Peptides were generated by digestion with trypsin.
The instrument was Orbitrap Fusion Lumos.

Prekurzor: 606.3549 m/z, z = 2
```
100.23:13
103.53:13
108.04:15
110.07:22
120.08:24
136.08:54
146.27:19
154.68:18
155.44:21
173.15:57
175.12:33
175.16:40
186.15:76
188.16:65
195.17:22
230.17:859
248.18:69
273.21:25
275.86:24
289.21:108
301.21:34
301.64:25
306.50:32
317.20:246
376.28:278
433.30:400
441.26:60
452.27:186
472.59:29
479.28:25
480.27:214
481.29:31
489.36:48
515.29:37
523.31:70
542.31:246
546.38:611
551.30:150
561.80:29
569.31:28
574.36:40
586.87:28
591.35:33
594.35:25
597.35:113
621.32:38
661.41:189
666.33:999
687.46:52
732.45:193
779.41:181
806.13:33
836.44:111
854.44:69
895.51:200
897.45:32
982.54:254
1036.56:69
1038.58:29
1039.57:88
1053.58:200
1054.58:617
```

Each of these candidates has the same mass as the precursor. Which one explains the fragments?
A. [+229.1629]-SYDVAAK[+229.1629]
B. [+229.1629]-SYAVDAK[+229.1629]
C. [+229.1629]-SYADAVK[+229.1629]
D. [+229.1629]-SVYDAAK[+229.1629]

C, peptide [+229.1629]-SYADAVK[+229.1629].

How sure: very strong, 98%
Explained peaks: 376.28 (y1+); 546.38 (y3+); 661.41 (y4+); 732.45 (y5+); 895.51 (y6+); 317.20 (b1+); 480.27 (b2+); 551.30 (b3+); 666.33 (b4+); 836.44 (b6+); 289.21 (a1+); 452.27 (a2+); 523.31 (a3+); 597.35 (p-H2O++); 136.08 (imm Y); 230.17 (cleaved tag)